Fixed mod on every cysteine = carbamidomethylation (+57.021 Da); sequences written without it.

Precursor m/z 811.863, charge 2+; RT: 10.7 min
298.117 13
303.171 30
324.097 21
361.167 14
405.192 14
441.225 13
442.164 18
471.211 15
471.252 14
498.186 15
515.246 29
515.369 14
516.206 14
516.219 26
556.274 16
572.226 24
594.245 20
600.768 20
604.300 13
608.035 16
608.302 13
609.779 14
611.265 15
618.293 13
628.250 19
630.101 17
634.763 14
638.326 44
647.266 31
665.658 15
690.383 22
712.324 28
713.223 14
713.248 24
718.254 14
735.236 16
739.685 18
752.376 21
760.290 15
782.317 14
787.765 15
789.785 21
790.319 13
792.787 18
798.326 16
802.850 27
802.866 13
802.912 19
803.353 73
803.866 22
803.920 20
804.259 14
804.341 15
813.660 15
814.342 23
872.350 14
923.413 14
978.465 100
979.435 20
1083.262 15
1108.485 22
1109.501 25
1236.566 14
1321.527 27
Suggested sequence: SGGWQEPENPHTQR
Est. probability: 0.75
Neutral mass: 1621.711 Da
Assigned peaks: 516.219 = b5 | 609.779 = y10-NH3^2+ | 618.293 = y10^2+ | 638.326 = y5 | 752.376 = y6 | 802.866 = precursor-H2O^2+ | 803.353 = precursor-NH3^2+ | 978.465 = y8

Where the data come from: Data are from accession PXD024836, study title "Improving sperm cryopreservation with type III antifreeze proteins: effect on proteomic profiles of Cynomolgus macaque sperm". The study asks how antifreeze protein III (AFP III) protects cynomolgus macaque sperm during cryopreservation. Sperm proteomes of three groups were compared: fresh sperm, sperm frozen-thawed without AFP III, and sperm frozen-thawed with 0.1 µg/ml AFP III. Recorded for this sample: organism: Macaca fascicularis; material: sperm. Digestion protease: trypsin. The mass spectrometer was timsTOF Pro.